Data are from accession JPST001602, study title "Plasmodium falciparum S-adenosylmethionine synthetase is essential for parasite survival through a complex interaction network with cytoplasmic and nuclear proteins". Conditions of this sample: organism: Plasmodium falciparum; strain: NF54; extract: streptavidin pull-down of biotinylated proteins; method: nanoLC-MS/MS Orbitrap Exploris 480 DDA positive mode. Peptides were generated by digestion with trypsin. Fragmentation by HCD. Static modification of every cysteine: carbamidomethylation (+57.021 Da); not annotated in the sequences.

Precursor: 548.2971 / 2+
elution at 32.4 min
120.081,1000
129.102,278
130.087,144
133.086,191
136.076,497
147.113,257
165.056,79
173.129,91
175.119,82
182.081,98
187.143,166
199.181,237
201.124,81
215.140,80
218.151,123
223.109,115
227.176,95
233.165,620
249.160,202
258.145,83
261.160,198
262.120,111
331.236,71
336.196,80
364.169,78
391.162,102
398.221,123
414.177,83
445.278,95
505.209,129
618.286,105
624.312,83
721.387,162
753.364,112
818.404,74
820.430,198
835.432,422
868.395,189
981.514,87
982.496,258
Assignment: IFNFENIAK
Certainty: almost certain
Next best: nothing close
Mods: none | Molecular formula: C52H78N12O14 | Precursor mass error: +3.3 ppm | Cleavages seen: 7 of 8 | Peptide ends: one end was not made by the enzyme
Fragment assignments: 120.081 [F immonium]; 129.102 [y1-H2O]; 130.087 [y1-NH3]; 147.113 [y1]; 201.124 [y2-NH3]; 218.151 [y2]; 233.165 [a2]; 261.160 [b2]; 262.120 [internal FN]; 331.236 [y3]; 391.162 [internal NFE]; 445.278 [y4]; 505.209 [internal NFEN]; 721.387 [y6]; 818.404 [y7-NH3]; 835.432 [y7]; 982.496 [y8]